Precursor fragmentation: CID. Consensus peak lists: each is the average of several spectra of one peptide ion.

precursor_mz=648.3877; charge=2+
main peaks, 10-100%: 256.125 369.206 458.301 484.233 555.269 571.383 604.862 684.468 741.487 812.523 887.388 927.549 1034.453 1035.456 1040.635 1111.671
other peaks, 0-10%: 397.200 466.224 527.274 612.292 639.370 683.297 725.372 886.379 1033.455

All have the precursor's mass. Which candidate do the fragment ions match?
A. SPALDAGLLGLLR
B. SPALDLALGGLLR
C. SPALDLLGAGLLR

Option A, SPALDAGLLGLLR. Number of matched b and y ions: 15 for A, 9 for B and 9 for C.

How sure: very high, 99%
Peak identities: {"y4": 458.301, "y5": 571.383, "y6": 684.468, "y7": 741.487, "y8": 812.523, "y9": 927.549, "y10": 1040.635, "y11": 1111.671, "y12²⁺": 604.862, "b3": 256.125, "b4": 369.206, "b5": 484.233, "b6": 555.269, "b7": 612.292, "b8": 725.372, "b5-H2O": 466.224, "a6": 527.274, "prec-H2O²⁺": 639.370, "int. PALD": 397.200}